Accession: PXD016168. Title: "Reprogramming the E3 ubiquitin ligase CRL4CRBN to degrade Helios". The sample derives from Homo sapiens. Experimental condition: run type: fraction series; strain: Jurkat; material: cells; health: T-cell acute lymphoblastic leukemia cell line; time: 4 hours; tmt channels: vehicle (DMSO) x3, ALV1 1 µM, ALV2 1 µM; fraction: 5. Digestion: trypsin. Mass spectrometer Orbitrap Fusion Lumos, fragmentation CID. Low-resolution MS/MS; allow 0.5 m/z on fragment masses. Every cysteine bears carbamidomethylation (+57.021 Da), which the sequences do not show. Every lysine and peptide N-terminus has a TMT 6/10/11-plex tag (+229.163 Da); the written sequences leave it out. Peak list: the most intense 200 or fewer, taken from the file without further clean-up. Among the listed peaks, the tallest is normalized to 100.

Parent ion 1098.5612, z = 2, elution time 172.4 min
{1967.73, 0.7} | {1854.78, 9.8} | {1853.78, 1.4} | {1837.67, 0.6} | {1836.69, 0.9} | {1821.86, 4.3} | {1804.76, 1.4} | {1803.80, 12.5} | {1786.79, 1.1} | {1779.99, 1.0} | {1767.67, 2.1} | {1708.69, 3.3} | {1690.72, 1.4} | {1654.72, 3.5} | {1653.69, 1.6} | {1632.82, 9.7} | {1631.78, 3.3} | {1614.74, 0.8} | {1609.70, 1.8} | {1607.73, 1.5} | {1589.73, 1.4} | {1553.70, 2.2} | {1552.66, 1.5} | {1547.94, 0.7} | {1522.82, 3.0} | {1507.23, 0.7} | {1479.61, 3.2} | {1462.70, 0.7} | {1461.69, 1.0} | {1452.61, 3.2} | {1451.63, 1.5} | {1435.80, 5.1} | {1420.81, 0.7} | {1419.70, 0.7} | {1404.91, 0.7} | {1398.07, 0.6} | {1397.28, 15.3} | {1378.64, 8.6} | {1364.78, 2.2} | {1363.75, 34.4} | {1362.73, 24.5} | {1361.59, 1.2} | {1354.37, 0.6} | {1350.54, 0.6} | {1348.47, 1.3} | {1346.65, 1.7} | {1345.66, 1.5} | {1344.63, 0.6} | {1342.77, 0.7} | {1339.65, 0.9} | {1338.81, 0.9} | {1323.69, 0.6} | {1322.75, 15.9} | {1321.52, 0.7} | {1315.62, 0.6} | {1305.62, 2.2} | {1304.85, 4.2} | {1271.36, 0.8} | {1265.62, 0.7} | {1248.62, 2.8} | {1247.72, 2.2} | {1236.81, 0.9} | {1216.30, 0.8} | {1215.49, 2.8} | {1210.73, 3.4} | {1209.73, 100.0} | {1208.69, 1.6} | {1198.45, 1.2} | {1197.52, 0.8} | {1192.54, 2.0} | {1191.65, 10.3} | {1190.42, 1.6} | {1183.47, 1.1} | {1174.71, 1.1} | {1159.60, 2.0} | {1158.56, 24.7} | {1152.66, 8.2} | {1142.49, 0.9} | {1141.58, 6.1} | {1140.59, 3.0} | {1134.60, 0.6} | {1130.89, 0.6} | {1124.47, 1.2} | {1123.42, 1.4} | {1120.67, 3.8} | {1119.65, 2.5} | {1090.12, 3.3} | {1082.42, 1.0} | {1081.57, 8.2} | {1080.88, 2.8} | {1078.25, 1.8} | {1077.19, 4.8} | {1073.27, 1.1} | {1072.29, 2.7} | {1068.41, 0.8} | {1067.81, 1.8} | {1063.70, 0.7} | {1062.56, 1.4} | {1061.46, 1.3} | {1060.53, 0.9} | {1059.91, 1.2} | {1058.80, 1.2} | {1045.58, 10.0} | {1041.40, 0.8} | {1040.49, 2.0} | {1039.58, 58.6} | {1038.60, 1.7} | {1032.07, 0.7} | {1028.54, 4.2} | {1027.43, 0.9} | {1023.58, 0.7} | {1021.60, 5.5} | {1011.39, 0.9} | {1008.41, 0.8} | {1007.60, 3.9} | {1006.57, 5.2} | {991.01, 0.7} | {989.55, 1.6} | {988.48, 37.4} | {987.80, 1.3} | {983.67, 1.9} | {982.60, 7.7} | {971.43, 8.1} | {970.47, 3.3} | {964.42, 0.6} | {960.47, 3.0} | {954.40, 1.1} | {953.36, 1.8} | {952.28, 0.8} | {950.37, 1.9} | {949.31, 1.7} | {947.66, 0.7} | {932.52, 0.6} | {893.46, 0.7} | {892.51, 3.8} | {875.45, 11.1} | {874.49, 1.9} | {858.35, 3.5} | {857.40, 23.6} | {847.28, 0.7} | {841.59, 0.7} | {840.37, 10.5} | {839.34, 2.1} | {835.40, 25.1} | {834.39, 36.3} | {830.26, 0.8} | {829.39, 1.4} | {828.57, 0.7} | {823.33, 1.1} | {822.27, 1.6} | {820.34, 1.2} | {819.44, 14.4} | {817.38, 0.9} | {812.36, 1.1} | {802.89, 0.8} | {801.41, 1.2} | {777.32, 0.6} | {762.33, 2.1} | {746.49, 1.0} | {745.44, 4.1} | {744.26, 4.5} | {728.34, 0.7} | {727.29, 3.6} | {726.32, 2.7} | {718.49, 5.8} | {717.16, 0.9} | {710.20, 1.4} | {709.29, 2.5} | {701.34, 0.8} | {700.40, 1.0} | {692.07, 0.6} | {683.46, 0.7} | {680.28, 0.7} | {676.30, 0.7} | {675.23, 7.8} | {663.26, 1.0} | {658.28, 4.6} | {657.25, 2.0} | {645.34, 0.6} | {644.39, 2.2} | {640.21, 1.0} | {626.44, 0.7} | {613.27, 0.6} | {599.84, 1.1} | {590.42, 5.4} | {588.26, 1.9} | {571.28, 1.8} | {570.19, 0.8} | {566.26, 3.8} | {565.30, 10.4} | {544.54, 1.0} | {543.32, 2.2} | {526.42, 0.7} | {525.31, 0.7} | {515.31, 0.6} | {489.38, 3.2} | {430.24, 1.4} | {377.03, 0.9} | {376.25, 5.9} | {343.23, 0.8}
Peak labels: y(4) = 565.30, y(7) = 834.39, y(12)²⁺ = 726.32, b(3) = 543.32, b(4) = 644.39, b(6) = 892.51, b(7) = 1006.57, b(8) = 1119.65, b(9) = 1247.72, b(10) = 1362.73, b(13) = 1631.78, b(7)-H2O = 988.48, y(4)+i = 566.26, b(4)+i = 645.34, y(7)+i = 835.40, b(6)+i = 893.46, b(7)+i = 1007.60
Putative peptide: ISLTTFNIQDGPDFQDR
Confidence: 99%
Modifications: only the fixed ones | Calculated monoisotopic mass: 2195.1062 Da | Matched intensity: 20% | Bond coverage: 9 of 16 | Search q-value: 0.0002 | Neutral mass: 2195.108 Da